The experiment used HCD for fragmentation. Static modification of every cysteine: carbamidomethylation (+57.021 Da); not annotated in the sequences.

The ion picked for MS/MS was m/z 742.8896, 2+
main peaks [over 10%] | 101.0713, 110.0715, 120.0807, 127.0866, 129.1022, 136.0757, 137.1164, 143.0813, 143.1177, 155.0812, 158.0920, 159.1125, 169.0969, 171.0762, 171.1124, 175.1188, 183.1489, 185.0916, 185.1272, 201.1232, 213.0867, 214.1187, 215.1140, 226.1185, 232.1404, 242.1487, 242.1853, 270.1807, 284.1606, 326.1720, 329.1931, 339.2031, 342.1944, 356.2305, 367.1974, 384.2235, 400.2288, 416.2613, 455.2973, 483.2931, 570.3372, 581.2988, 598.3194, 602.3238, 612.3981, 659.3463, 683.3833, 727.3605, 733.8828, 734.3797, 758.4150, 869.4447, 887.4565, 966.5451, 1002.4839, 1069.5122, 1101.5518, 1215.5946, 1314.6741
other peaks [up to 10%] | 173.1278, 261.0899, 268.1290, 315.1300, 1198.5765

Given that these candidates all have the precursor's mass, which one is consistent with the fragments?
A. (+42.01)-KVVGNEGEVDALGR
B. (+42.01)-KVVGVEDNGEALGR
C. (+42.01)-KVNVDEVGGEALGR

Answer: C, (+42.01)-KVNVDEVGGEALGR. Ion matches (b and y): 8 for A, 9 for B and 18 for C.

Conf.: very high
Labelled peaks: 1002.4839 = y10+; 143.1177 = a1+; 384.2235 = b3+; 887.4565 = y9+; 659.3463 = y7+; 758.4150 = y8+; 1215.5946 = y12+; 175.1188 = y1+; 171.1124 = b1+; 270.1807 = b2+; 455.2973 = a4+; 598.3194 = b5+; 367.1974 = b3-NH3+; 1101.5518 = y11+; 416.2613 = y4+; 734.3797 = p-NH3++; 242.1853 = a2+; 483.2931 = b4+; 727.3605 = b6+; 733.8828 = p-H2O++; 869.4447 = y9-H2O+; 232.1404 = y2+; 1314.6741 = y13+; 158.0920 = y1-NH3+; 185.1272 = int. AL; 1069.5122 = b10+; 215.1140 = y2-NH3+; 602.3238 = y6+; 214.1187 = int. VN; 356.2305 = a3+; 242.1487 = int. ALG; 315.1300 = int. GGEA; 1198.5765 = y12-NH3+